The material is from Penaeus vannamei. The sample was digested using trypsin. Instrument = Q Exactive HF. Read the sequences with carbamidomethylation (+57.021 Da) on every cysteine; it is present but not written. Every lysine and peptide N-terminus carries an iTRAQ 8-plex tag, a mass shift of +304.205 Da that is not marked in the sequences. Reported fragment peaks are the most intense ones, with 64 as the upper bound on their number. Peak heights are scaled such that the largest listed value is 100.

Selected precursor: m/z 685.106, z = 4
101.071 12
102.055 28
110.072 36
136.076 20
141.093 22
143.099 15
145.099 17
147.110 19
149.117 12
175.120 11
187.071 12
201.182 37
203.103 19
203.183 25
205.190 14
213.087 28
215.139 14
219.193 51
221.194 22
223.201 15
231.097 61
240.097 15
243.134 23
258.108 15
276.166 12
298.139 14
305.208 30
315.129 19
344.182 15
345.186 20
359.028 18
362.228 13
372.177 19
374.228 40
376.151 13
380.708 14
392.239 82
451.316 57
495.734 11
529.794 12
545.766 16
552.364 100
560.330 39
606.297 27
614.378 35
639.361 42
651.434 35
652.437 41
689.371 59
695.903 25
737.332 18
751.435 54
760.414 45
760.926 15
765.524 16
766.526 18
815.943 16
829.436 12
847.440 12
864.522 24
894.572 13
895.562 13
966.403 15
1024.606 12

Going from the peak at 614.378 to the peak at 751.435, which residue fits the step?
Taking the difference yields 137.057, in agreement with histidine (H), residue mass 137.059.

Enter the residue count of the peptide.
Its length is 19 residues.

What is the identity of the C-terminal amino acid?
It is tyrosine (Y).

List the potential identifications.
#1 SPAEASNEQELGEQVIHKY | 99%

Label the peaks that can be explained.
392.24 b_1 | 689.37 b_4 | 751.44 y_3 | 760.41 b_5 | 639.36 y_8++ | 560.33 b_3 | 110.07 immonium H | 614.38 y_2 | 305.21 whole tag | 102.06 immonium E | 695.90 y_9++ | 864.52 y_4 | 136.08 immonium Y | 315.13 internal GEQ | 815.94 y_11-NH3++ | 298.14 internal PAE | 101.07 immonium Q | 847.44 b_6 | 829.44 b_6-H2O

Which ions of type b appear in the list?
b1, b3, b4, b5 and b6.

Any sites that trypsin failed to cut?
1, on the C-terminal side of K18.

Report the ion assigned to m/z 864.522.
m/z: 864.522 | Ion: y_4 | Description: the last 4 residues (IHKY), charge 1+